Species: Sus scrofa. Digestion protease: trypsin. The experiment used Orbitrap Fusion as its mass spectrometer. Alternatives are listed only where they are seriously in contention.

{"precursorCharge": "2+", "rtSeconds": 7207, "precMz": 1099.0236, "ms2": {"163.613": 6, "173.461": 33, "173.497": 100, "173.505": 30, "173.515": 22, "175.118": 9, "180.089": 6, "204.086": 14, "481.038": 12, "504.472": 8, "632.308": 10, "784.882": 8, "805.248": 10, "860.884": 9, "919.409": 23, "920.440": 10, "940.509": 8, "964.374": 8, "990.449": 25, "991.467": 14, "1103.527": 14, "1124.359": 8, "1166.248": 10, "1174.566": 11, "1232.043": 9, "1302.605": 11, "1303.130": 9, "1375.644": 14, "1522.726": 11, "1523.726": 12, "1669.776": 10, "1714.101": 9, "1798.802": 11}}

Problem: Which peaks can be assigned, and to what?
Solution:
y1 +R 175.118
y5 632.308
y8 +SAE 919.409
y9 +A 990.449
y10 +L 1103.527
y11 +A 1174.566
y13 +NS 1375.644
y14 +F 1522.726
y15 +F 1669.776
y16 +E 1798.802
y14 isotope 1523.726

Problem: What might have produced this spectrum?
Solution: EAVVEFFNSALASAEEEQAR [99%]